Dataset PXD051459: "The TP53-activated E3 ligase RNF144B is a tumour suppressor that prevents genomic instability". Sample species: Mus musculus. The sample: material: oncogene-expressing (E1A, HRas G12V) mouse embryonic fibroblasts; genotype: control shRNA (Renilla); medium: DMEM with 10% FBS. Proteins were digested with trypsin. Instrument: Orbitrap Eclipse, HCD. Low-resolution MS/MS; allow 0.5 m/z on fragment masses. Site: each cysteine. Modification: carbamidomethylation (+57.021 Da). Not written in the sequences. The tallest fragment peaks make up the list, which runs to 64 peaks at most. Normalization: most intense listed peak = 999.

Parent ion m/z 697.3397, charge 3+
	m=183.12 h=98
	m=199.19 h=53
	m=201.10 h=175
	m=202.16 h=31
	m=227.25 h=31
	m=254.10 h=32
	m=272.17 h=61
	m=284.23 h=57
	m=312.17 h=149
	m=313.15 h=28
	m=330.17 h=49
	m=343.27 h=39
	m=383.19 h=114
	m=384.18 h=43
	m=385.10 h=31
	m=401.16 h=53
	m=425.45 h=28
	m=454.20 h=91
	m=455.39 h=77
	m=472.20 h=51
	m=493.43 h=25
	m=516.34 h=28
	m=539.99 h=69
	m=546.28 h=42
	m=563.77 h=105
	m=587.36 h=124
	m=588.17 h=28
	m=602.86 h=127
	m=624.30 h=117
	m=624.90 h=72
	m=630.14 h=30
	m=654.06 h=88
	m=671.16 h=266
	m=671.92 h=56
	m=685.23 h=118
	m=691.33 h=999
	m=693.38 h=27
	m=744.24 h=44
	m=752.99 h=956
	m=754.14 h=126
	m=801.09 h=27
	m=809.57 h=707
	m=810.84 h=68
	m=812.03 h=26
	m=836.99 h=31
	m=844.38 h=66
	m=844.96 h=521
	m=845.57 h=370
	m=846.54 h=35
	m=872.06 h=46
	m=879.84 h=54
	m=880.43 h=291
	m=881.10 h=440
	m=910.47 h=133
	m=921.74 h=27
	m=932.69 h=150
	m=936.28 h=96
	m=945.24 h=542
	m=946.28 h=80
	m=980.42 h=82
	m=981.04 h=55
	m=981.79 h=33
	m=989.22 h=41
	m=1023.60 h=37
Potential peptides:
#1 TVEAWVEKDPSSESAAEVR 90%
Molecular formula: C89H140N24O34
Calculated monoisotopic mass: 2088.9964 Da
Error: +0.4 ppm
Intensity explained: 37%
Neutral mass: 2088.997 Da
Interpreted peaks:
	m=183.12 h=98 b2-H2O
	m=199.19 h=53 ?
	m=201.10 h=175 b2
	m=202.16 h=31 ?
	m=227.25 h=31 ?
	m=254.10 h=32 ?
	m=272.17 h=61 ?
	m=284.23 h=57 ?
	m=312.17 h=149 b3-H2O
	m=313.15 h=28 ?
	m=330.17 h=49 b3
	m=343.27 h=39 ?
	m=383.19 h=114 b4-H2O
	m=384.18 h=43 ?
	m=385.10 h=31 ?
	m=401.16 h=53 b4
	m=425.45 h=28 ?
	m=454.20 h=91 ?
	m=455.39 h=77 ?
	m=472.20 h=51 ?
	m=493.43 h=25 ?
	m=516.34 h=28 ?
	m=539.99 h=69 ?
	m=546.28 h=42 ?
	m=563.77 h=105 ?
	m=587.36 h=124 b5
	m=588.17 h=28 b5 isotope
	m=602.86 h=127 ?
	m=624.30 h=117 ?
	m=624.90 h=72 ?
	m=630.14 h=30 ?
	m=654.06 h=88 ?
	m=671.16 h=266 ?
	m=671.92 h=56 ?
	m=685.23 h=118 ?
	m=691.33 h=999 precursor-H2O+++
	m=693.38 h=27 ?
	m=744.24 h=44 ?
	m=752.99 h=956 ?
	m=754.14 h=126 ?
	m=801.09 h=27 ?
	m=809.57 h=707 ?
	m=810.84 h=68 ?
	m=812.03 h=26 ?
	m=836.99 h=31 ?
	m=844.38 h=66 b16++
	m=844.96 h=521 ?
	m=845.57 h=370 y15++
	m=846.54 h=35 ?
	m=872.06 h=46 ?
	m=879.84 h=54 ?
	m=880.43 h=291 ?
	m=881.10 h=440 y16++
	m=910.47 h=133 ?
	m=921.74 h=27 ?
	m=932.69 h=150 ?
	m=936.28 h=96 ?
	m=945.24 h=542 y17++
	m=946.28 h=80 ?
	m=980.42 h=82 ?
	m=981.04 h=55 ?
	m=981.79 h=33 ?
	m=989.22 h=41 ?
	m=1023.60 h=37 ?